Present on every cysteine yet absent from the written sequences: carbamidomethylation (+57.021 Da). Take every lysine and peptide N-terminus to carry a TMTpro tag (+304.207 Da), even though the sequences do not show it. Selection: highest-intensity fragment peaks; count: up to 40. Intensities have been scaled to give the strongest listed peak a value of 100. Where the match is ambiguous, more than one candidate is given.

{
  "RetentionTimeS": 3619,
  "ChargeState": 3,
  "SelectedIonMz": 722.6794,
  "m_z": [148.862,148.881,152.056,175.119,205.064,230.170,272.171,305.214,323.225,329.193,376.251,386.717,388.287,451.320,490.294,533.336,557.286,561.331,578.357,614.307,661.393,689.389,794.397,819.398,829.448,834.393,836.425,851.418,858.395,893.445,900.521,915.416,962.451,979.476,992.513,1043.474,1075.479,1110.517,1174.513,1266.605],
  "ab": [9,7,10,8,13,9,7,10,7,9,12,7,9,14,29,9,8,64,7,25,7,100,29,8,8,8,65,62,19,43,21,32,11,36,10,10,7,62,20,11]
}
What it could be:
- AGGAQM[Oxidation]GVMQGPM[Oxidation]GPMGPR (0.99)
PTMs: oxidation on M6 and oxidation on M13 | Theoretical neutral mass: 2165.0175 Da | Mass error: -0.5 ppm | Species: Mus musculus | Observed mass: 2165.016 Da
Peak annotations: 689.389 (b5), 836.425 (b6), 561.331 (b4), 851.418 (y9-CH4SO), 1110.517 (y11-CH4SO), 893.445 (b7), 979.476 (y10-CH4SO), 915.416 (y9), 490.294 (b3), 794.397 (y8-CH4SO), 614.307 (y6), 1174.513 (y11), 858.395 (y8), 205.064 (internal-M[Oxidation]G), 376.251 (b1), 1266.605 (y13-CH4SO), 1043.474 (y10), 992.513 (b8), 305.214 (whole tag), 533.336 (a4), 329.193 (y3), 557.286 (y5), 829.448 (b7-CH4SO), 819.398 (b6-NH3), 175.119 (y1), 661.393 (a5), 272.171 (y2)

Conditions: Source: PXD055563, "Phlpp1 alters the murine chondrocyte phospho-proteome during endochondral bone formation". Sample species: Mus musculus. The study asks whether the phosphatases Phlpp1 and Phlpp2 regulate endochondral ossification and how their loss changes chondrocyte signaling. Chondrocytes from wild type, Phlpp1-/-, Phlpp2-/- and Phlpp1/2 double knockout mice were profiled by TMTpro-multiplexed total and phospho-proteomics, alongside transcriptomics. Sample details: material: chondrocytes; extract: phosphopeptide enriched (Fe-NTA); fraction: 04. The proteins underwent trypsin digestion. Run on Orbitrap Fusion Lumos.